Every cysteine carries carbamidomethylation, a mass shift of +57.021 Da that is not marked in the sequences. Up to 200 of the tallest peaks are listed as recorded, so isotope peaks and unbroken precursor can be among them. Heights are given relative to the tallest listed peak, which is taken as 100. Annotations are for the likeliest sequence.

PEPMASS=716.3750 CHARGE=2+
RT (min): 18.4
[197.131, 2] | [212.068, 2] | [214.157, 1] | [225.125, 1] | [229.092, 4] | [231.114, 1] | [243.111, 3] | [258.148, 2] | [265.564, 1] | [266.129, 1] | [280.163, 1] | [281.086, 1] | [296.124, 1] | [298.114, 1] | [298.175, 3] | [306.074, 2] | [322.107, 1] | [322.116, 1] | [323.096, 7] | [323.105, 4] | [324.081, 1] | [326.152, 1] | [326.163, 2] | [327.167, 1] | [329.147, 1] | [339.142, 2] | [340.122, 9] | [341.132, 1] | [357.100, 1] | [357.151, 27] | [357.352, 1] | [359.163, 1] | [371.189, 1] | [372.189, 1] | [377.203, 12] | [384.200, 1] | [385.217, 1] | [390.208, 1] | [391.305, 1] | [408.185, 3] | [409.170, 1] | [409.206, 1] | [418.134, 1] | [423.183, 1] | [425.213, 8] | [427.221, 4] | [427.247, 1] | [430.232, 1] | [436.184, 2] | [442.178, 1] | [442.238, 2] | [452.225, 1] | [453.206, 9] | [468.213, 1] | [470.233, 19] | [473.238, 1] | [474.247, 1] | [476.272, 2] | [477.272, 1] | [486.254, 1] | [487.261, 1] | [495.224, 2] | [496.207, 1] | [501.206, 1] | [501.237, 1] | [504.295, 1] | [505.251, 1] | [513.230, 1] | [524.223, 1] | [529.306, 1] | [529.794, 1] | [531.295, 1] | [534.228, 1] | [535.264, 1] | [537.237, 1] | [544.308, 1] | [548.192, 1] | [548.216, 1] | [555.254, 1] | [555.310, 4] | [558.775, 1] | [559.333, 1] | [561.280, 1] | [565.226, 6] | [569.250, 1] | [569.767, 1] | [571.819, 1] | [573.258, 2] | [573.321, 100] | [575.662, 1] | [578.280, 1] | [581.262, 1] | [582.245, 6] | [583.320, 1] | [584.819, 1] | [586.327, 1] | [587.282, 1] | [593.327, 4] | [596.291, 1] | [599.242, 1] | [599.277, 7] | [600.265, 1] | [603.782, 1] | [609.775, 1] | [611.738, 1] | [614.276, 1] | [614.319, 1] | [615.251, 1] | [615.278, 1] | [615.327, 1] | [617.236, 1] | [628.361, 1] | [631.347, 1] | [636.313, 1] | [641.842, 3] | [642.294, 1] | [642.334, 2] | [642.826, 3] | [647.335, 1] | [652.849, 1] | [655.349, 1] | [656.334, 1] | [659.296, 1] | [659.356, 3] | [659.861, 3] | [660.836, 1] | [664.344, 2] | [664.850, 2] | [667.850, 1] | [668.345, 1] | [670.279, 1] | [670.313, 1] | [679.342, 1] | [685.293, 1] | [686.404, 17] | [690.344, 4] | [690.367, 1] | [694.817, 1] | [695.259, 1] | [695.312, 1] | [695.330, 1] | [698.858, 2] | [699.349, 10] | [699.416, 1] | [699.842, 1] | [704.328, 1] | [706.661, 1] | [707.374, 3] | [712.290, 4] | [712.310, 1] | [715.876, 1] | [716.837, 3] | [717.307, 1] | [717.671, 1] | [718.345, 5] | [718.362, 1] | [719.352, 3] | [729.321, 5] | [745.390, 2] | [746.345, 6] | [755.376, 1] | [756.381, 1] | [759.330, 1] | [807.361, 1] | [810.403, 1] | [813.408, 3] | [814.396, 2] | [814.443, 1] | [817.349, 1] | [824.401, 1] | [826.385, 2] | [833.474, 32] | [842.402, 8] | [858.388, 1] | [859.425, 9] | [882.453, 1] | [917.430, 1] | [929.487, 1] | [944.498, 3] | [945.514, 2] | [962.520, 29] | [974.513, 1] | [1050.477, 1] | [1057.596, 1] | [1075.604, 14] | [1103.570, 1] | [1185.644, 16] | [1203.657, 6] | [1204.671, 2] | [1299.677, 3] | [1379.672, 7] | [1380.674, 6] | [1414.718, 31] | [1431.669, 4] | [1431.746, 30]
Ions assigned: y3+ at 377.203 | y4+ at 476.272 | y5+ at 573.321 | y6+ at 686.404 | y7+ at 833.474 | y8+ at 962.520 | y9+ at 1075.604 | y10+ at 1203.657 | y11++ at 659.356 | b2+ at 229.092 | b3+ at 357.151 | b4+ at 470.233 | b5+ at 599.277 | b6+ at 746.345 | b7+ at 859.425 | y2-H2O+ at 258.148 | y5-H2O+ at 555.310 | y8-H2O+ at 944.498 | y9-H2O+ at 1057.596 | y9-H2O++ at 529.306 | y9-NH3++ at 529.794 | y10-H2O+ at 1185.644 | y10-H2O++ at 593.327 | y11-H2O+ at 1299.677 | b2-NH3+ at 212.068 | b3-H2O+ at 339.142 | b3-NH3+ at 340.122 | b4-H2O+ at 452.225 | b4-NH3+ at 453.206 | b5-H2O+ at 581.262 | b5-NH3+ at 582.245 | b6-NH3+ at 729.321 | b7-NH3+ at 842.402 | a4+ at 442.238 | a6+ at 718.345 | precursor-H2O++ at 707.374 | precursor+ at 1431.746 | int PVT-H2O at 280.163 | int PVT at 298.175 | int QLE at 371.189 | int PVTE at 427.221 | y4+ isotope at 477.272 | y11++ isotope at 659.861 | a6+ isotope at 719.352
Candidates, best first:
1. NNQLEFIPVTEK (confidence 99%)
Modifications: none | Precursor mass error: -3.6 ppm | Bond coverage: 9 of 11 | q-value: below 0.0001 | Protein match: Uncharacterized protein (Amuc_1144, B2UR85) | Protein positions: 101-112

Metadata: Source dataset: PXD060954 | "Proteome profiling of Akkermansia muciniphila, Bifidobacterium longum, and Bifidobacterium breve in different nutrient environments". Species sampled: Akkermansia muciniphila ATCC BAA-835. Recorded for this sample: strain: ATCC BAA-835; treatment: monoculture; medium: BHI base medium; material: cell pellet; time: 24 h. Proteins were subjected to digestion with trypsin. MS used: timsTOF Pro.